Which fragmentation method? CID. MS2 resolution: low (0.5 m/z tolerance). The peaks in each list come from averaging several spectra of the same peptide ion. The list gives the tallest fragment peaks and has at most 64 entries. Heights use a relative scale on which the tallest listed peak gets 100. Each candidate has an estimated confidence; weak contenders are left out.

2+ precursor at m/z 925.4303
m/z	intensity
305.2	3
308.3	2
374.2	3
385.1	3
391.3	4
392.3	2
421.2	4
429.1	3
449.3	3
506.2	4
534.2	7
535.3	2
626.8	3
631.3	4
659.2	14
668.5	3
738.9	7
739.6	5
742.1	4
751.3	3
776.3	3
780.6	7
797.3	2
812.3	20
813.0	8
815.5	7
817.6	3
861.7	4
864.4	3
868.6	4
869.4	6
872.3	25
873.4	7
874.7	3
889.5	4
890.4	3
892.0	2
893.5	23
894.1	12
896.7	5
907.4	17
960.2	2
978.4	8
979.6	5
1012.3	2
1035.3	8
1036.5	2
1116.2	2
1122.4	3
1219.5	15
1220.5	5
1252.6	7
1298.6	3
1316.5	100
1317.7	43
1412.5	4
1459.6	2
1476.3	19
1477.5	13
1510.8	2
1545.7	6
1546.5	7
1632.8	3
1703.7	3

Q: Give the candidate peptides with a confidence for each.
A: {"ILM[Oxidation]C[Carbamidomethyl]PPSYGM[Oxidation]YTVSAK": "very strong"}

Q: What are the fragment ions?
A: 1316.5 -> y12 | 1317.7 -> y12 isotope | 872.3 -> y8 | 812.3 -> y14++ | 1476.3 -> y13 | 1219.5 -> y11 | 659.2 -> y12++ | 1477.5 -> y13 isotope | 978.4 -> b8 | 873.4 -> y8 isotope | 1546.5 -> b13 isotope | 534.2 -> b4 | 738.9 -> y13++ | 1545.7 -> b13 | 1220.5 -> y11 isotope | 979.6 -> b8 isotope | 631.3 -> b5 | 506.2 -> a4 | 1632.8 -> b14 | 1298.6 -> y12-H2O | 1122.4 -> y10 | 305.2 -> y3 | 1703.7 -> b15 | 374.2 -> b3 | 668.5 -> y6 | 1459.6 -> y13-NH3 | 535.3 -> b4 isotope

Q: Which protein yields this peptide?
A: Histidinol-phosphate aminotransferase (his3, P36605), residues 108 to 123.

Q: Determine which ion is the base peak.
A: Peak m/z 1316.5 -> y12: the last 12 residues (PPSYGMYTVSAK), charge 1+.

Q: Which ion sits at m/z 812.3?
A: m/z 812.3 is y14++: the last 14 residues (MCPPSYGMYTVSAK), charge 2+.